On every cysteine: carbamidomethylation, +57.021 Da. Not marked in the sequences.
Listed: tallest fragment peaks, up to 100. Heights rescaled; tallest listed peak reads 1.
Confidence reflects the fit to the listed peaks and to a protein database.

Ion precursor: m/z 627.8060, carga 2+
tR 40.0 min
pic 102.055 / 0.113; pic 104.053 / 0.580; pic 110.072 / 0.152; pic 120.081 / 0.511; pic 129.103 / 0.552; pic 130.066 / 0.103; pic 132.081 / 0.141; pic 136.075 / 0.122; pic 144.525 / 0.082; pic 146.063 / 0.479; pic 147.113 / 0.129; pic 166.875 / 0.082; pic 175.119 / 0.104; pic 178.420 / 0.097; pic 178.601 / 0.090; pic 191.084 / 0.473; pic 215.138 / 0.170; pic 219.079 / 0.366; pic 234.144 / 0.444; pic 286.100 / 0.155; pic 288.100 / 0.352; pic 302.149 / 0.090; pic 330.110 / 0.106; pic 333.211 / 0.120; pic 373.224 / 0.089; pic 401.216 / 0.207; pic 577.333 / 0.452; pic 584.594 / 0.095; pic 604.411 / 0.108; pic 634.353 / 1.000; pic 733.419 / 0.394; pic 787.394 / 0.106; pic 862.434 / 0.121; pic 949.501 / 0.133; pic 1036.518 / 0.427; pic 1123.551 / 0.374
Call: MSSSEVGPFVSK [99%]
Modifications: none
Monoisotopic mass: 1253.5962 Da
Precursor mass error: +1.0 ppm
Matched intensity: 74%
Source protein: Methylglutaconyl-CoA hydratase, mitochondrial (AUH, Q13825)
Residues: 149-160
Taxon: Homo sapiens
What each peak is:
y6+ 634.35
immonium M 104.05
y1-H2O+ 129.10
immonium F 120.08
a2+ 191.08
y5+ 577.33
y2+ 234.14
y10+ 1036.52
y7+ 733.42
y11+ 1123.55
b2+ 219.08
b3-H2O+ 288.10
internal VGPF 401.22
y9+ 949.50
y1+ 147.11
y3+ 333.21
immonium E 102.06
internal GPF 302.15

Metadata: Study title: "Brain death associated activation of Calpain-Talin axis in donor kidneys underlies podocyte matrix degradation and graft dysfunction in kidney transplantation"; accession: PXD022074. The sample under study is from Homo sapiens. Recorded for this sample: run type: fraction series; material: kidney cortex biopsy, pooled; fraction: gel slice 23. Cleavage enzyme: trypsin. For these measurements the instrument was Q Exactive HF.